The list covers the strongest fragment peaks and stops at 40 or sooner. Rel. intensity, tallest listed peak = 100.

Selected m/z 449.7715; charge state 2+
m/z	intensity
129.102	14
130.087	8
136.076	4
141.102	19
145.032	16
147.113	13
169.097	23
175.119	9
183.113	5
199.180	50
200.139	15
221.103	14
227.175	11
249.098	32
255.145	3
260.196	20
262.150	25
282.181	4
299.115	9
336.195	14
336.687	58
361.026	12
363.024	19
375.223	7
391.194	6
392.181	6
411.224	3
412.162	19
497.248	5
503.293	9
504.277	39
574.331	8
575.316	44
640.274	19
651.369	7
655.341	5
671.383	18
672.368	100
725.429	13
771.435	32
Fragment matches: 175.119 [y1+ +R], 262.150 [y2+ +S], 391.194 [y3+ +Q(deam)], 504.277 [y4+ +L], 575.316 [y5+ +A], 672.368 [y6+ +P], 336.687 [y6++], 227.175 [b2+ +II], 655.341 [y6-NH3+], 199.180 [a2+], 141.102 [int. PA-CO], 169.097 [int. PA], 282.181 [int. IPA], 411.224 [int. PALQ(deam)]
Peptide candidates: {"IIPALQ(deam)SR": "almost certain, 99%"}
Molecular formula: C40H71N11O12
Theoretical neutral mass: 897.5284 Da
Error: +0.1 ppm
From protein: Replication factor C subunit 5 (RFC5, P40937)
Species: Homo sapiens
Measured neutral mass: 897.528 Da

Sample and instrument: Sampled organism(s): Homo sapiens. The proteins had been digested by trypsin. The data were collected using HCD fragmentation.